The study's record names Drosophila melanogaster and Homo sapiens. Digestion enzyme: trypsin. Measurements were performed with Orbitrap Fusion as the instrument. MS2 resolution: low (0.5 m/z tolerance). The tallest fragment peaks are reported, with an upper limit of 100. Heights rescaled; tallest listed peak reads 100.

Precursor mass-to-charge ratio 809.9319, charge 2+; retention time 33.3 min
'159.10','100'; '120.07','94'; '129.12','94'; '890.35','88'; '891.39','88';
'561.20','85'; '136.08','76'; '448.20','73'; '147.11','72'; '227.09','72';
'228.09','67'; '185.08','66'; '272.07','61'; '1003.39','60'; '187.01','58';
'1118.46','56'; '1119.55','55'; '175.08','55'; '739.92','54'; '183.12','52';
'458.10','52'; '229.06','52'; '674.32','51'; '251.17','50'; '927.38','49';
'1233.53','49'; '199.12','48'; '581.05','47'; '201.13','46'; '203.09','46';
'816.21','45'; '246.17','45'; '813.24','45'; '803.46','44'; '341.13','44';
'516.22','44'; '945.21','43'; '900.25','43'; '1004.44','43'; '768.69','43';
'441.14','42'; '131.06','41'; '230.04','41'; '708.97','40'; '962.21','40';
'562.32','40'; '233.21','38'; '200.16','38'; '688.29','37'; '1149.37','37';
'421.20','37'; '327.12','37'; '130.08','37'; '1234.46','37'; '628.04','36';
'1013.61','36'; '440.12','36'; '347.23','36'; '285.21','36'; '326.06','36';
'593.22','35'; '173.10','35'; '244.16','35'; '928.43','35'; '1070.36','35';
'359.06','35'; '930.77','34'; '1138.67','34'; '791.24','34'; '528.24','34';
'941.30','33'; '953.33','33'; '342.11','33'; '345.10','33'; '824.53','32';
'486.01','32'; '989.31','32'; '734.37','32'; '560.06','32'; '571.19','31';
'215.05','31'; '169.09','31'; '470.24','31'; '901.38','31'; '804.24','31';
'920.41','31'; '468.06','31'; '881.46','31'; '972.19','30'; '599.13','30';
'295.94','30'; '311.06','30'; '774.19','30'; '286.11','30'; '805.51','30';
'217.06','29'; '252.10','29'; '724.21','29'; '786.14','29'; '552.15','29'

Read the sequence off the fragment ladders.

At charge 2+, a precursor m/z of 809.9319 gives a neutral mass of 1617.849 Da.

y ladder, starting at 19.018 for water plus a proton, read from the C-terminus:
y1 147.11: +128.09 = K/Q
y2 246.17: +99.06 = V
y3 347.23: +101.06 = T
y4 448.20: +100.97 = T
y5 561.20: +113.00 = L/I
y6 674.32: +113.12 = L/I
y7 803.46: +129.14 = E
y8 890.35: +86.89 = S
y9 1003.39: +113.04 = L/I
y10 1118.46: +115.07 = D
y11 1233.53: +115.07 = D
From the final y ion to the full peptide (MH+): 385.33 = unidentified residues

b ladder as read from the N-terminus, with a proton (1.007) as the base:
b2 159.10: +158.09 = a mass that would fit A + S, or G + T
b3 272.07: +112.97 = L/I
b(n) 816.21: +544.14 = unidentified residues
b(n) 945.21: +129.00 = E

Between the cleavages of b 272.07 and y 1233.53, by the precursor mass: 114.26 = N

So far the sequence reads [158.09]LNDDLSELLTTV(K/Q), with masses in place of the unread parts. L = Leu or Ile.

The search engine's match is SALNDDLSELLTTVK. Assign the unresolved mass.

Gap 158.09 -> SA (158.069)
The whole peptide comes to 1617.846 Da, against 1617.849 measured.

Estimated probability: 0.99
Matched peaks: 131.06 (a2); 147.11 (y1); 159.10 (b2); 244.16 (a3); 246.17 (y2); 272.07 (b3); 347.23 (y3); 448.20 (y4); 561.20 (y5); 562.32 (y5 M+1); 674.32 (y6); 803.46 (y7); 816.21 (b8); 890.35 (y8); 945.21 (b9); 1003.39 (y9); 1004.44 (y9 M+1); 1118.46 (y10); 1233.53 (y11); 1234.46 (y11 M+1)